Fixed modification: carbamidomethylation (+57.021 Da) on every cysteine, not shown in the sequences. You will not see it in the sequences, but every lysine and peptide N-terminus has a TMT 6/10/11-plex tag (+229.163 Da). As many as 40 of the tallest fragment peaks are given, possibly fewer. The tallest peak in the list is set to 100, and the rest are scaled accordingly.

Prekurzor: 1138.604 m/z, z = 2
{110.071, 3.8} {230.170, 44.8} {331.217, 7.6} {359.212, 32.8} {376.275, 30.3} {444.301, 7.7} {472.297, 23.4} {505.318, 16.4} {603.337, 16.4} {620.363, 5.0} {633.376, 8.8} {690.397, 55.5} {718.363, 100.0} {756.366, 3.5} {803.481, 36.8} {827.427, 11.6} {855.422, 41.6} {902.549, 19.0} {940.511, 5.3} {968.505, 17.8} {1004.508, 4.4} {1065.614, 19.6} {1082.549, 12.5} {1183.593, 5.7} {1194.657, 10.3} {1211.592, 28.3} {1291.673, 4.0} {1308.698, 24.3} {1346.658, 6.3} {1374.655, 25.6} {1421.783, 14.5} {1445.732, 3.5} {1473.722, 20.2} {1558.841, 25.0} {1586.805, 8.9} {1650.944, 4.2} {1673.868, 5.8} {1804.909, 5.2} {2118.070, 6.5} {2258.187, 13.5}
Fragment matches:
376.275 y1 +K
505.318 y2 +E
633.376 y3 +Q
690.397 y4 +G
803.481 y5 +I
902.549 y6 +V
1065.614 y7 +Y
1194.657 y8 +E
1308.698 y9 +N
1421.783 y10 +L
1558.841 y11 +H
1673.868 y12 +D
1804.909 y13 +M
359.212 b1 +E
472.297 b2 +I
603.337 b3 +M
718.363 b4 +D
855.422 b5 +H
968.505 b6 +L
1082.549 b7 +N
1211.592 b8 +E
1374.655 b9 +Y
1473.722 b10 +V
1586.805 b11 +I
1291.673 y9-17
331.217 a1
444.301 a2
827.427 a5
940.511 a6
1183.593 a8
1346.658 a9
1445.732 a10
110.071 imm. H
230.170 whole tag
Proposed sequence: EIMDHLNEYVIGQEK
Certainty: 99%
Modified residues: only the fixed ones | Formula: C95[13C]8H164N22[15N]2O31S | Calculated monoisotopic mass: 2275.1924 Da | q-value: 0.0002 | Protein: ATP-dependent Clp protease ATP-binding subunit ClpX (clpX, P63789) | Protein positions: 66-80 | Precursor neutral mass: 2275.193 Da | Order taken from the database: none

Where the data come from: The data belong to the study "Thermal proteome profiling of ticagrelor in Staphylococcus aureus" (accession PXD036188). The sample analysed here came from Staphylococcus aureus. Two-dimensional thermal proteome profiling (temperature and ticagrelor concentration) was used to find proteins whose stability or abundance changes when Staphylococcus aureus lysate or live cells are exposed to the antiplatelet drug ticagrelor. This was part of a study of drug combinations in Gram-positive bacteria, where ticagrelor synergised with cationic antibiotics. Sample conditions: tmt mix: ticagrelor doses and temperatures (2D thermal proteome profiling). The peptides result from digestion with trypsin. Data were collected on Q Exactive.